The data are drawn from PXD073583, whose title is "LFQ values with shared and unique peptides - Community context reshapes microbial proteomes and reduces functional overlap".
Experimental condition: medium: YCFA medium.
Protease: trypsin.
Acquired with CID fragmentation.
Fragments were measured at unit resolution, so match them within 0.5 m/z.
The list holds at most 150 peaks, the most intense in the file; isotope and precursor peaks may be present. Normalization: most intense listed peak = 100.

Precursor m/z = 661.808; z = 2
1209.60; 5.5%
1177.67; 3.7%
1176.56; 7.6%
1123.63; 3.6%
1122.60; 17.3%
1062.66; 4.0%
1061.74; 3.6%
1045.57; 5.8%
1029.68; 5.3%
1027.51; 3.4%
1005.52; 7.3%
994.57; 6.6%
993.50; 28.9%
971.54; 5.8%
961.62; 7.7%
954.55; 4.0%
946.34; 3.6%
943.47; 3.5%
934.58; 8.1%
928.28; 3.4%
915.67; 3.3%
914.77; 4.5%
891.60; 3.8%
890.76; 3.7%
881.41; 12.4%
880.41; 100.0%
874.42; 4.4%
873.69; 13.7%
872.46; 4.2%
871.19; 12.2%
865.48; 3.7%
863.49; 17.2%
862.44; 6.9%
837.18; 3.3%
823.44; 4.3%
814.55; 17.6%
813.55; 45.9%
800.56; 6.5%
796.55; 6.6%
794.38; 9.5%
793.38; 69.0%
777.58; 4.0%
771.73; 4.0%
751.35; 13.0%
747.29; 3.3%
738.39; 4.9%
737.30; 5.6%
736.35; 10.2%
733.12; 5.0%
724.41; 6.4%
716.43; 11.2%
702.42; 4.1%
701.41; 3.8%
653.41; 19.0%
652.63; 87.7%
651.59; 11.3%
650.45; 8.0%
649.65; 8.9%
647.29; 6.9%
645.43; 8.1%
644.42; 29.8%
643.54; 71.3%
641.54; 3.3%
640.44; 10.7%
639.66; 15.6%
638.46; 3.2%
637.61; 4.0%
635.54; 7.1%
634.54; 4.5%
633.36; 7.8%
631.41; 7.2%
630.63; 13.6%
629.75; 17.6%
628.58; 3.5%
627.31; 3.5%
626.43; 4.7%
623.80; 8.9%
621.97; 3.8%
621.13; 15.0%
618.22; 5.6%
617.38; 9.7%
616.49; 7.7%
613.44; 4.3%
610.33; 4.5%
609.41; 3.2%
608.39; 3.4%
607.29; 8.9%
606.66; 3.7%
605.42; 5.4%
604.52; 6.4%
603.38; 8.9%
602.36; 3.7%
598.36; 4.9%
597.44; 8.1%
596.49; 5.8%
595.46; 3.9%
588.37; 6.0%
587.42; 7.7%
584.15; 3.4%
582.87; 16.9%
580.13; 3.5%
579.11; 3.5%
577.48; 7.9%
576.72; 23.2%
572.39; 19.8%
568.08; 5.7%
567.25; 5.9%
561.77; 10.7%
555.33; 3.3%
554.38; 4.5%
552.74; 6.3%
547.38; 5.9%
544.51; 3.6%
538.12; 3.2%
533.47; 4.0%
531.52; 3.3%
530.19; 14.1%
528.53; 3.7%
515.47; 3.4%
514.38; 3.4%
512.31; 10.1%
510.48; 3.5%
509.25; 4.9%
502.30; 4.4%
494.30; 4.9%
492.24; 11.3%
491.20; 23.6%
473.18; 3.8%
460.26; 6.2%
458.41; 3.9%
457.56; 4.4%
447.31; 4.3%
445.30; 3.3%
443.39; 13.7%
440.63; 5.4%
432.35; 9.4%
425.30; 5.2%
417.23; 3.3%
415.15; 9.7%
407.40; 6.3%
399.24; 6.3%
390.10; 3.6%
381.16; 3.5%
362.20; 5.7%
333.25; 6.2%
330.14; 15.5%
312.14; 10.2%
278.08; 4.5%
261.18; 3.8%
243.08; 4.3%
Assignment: LSELSGDEDVMK - 99%
Modified residues: none | Elemental formula: C54H91N13O23S | Protein: alpha-L-rhamnosidase (SAMN02745229_01131, A0A1M5WRS6) | Order taken from the database: E8-D9
Fragment annotation:
ion	m/z
b3-H2O	312.14
b3	330.14
a4	415.15
b4-H2O	425.30
b4	443.39
a5	502.30
b5-H2O	512.31
b5	530.19
y10^2	561.77
b6	587.42
y5-H2O	603.38
y5	621.13
y5 13C	621.97
precursor-H2O^2	652.63
b7	702.42
y6	736.35
y6 13C	737.30
y7	793.38
y7 13C	794.38
b8-H2O	813.55
b8-H2O 13C	814.55
y8-H2O	862.44
y8	880.41
y8 13C	881.41
b9	946.34
y9	993.50
y9 13C	994.57
b10-H2O	1027.51
b10	1045.57
y10	1122.60
y10 13C	1123.63
b11	1176.56
b11 13C	1177.67
y11	1209.60